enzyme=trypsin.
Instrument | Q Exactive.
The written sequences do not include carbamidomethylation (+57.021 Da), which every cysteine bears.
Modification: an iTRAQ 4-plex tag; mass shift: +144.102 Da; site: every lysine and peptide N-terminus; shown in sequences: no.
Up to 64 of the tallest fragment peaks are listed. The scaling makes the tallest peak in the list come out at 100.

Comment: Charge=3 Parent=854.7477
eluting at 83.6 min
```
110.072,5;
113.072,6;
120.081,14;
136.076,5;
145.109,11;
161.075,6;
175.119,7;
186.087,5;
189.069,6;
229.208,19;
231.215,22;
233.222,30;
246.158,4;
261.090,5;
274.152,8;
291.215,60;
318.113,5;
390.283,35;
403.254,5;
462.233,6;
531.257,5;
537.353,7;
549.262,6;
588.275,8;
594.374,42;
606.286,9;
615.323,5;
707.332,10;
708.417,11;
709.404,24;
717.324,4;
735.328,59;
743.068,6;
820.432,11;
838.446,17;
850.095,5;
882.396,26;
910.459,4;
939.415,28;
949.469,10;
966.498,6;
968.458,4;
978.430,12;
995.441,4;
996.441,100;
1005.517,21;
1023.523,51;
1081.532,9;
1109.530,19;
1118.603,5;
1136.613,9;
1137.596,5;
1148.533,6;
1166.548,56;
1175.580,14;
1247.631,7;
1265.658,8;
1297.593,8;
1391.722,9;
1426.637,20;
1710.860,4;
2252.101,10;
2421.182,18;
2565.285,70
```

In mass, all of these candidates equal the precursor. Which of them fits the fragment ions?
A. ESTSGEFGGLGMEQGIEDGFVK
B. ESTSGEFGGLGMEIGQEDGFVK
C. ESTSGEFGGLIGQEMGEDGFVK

B (ESTSGEFGGLGMEIGQEDGFVK). Matched b and y ions by option: 20 for A, 22 for B and 15 for C.

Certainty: 0.99
Fragment annotation:
- y1 +K, 291.215
- y2 +V, 390.283
- y3 +F, 537.353
- y4 +G, 594.374
- y5 +D, 709.404
- y6 +E, 838.446
- y7 +Q, 966.498
- y8 +G, 1023.523
- y9 +I, 1136.613
- y10 +E, 1265.658
- b1 +E, 274.152
- b3 +ST, 462.233
- b4 +S, 549.262
- b5 +G, 606.286
- b6 +E, 735.328
- b7 +F, 882.396
- b8 +G, 939.415
- b9 +G, 996.441
- b10 +L, 1109.530
- b11 +G, 1166.548
- b12 +M, 1297.593
- b13 +E, 1426.637
- y6-18, 820.432
- y7-17, 949.469
- y8-18, 1005.517
- y9-18, 1118.603
- y10-18, 1247.631
- b4-18, 531.257
- b5-18, 588.275
- b6-18, 717.324
- b9-18, 978.430
- b11-18, 1148.533
- a1, 246.158
- a6, 707.332
- a10, 1081.532
- internal GM-28, 161.075
- internal GQ, 186.087
- internal GM, 189.069
- internal ME, 261.090
- internal GME, 318.113
- immonium F, 120.081
- whole tag, 145.109